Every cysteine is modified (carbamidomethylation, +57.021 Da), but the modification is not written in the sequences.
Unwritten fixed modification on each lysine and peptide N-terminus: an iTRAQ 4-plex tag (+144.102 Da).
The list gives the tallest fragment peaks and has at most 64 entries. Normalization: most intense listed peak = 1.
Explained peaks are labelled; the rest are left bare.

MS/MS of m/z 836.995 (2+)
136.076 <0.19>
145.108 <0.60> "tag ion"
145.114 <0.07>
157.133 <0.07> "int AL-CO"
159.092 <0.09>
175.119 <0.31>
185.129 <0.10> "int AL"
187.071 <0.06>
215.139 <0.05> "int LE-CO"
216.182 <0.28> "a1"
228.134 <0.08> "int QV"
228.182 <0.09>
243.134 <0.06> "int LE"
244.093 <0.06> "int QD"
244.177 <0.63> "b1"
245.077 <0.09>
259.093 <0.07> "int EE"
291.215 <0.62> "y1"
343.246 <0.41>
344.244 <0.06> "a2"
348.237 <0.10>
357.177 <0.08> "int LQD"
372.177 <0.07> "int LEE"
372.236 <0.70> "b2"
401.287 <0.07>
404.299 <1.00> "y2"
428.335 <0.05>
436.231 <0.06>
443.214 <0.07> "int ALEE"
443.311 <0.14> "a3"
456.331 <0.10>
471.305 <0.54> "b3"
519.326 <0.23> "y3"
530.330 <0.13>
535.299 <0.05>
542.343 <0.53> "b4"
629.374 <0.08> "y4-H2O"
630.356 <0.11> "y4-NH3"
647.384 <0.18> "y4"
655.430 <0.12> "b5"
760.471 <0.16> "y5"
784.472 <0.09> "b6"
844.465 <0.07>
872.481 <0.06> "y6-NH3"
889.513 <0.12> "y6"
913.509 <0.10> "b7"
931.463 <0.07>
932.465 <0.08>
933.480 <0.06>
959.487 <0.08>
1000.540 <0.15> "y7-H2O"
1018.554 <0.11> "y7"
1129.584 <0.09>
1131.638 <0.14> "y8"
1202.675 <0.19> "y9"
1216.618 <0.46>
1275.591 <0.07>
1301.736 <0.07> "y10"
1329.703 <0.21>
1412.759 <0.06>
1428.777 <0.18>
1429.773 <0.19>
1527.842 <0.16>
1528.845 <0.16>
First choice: VQVALEELQDLK (90%)
PTMs: only the fixed ones
Elemental formula: C69[13C]6H129N17[15N]2O23
Calculated mass: 1671.9651 Da
Share of listed intensity explained: 67%
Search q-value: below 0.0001
From protein: Cytoplasmic dynein 1 heavy chain 1 (Dync1h1, Q9JHU4)
Position in protein: 1317-1328
Species: Mus musculus
Order taken from the database: none

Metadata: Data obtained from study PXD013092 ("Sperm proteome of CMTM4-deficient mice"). The sample material stems from Mus musculus. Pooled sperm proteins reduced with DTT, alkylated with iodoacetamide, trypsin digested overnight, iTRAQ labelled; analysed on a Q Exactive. Cleaved with trypsin. The mass spectrometer used for acquisition was Q Exactive.